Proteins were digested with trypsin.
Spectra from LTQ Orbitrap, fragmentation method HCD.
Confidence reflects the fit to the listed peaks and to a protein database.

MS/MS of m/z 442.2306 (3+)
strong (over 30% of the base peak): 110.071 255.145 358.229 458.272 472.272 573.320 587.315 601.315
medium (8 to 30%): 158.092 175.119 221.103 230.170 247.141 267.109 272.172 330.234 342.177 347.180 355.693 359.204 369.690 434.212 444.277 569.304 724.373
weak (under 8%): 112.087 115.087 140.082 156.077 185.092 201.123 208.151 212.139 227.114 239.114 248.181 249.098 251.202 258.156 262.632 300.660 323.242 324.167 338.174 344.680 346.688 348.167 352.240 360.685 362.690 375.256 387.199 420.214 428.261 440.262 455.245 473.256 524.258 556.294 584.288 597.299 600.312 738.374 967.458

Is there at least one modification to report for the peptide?
Yes, the following: a TMT 6/10/11-plex tag on the N-terminus.

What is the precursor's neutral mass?
Multiplying (m/z − 1.00728) by 3 gives a neutral mass of 1323.670 Da.

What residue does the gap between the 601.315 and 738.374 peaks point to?
The gap equals 137.059 and corresponds to histidine (H), which has a residue mass of 137.059.

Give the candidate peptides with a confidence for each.
[+229.1629]-QNEHEVSPR
ID confidence: 99%

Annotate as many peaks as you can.
110.071 = immonium H, 601.315 = b3, 472.272 = b2, 573.320 = a3, 587.315 = y5, 458.272 = y4, 255.145 = y2-NH3, 358.229 = b1, 175.119 = y1, 369.690 = b4 2+, 359.204 = y3, 272.172 = y2, 230.170 = whole tag, 444.277 = a2, 342.177 = y3-NH3, 569.304 = y5-H2O, 434.212 = b5 2+, 267.109 = internal-EH, 724.373 = y6, 330.234 = a1, 158.092 = y1-NH3, 249.098 = internal-EH-H2O, 239.114 = internal-EH-CO, 440.262 = y4-H2O, 362.690 = y6 2+, 738.374 = b4, 112.087 = immonium R-NH3, 455.245 = b2-NH3, 584.288 = b3-NH3, 967.458 = y8, 360.685 = b4-H2O 2+, 185.092 = internal-SP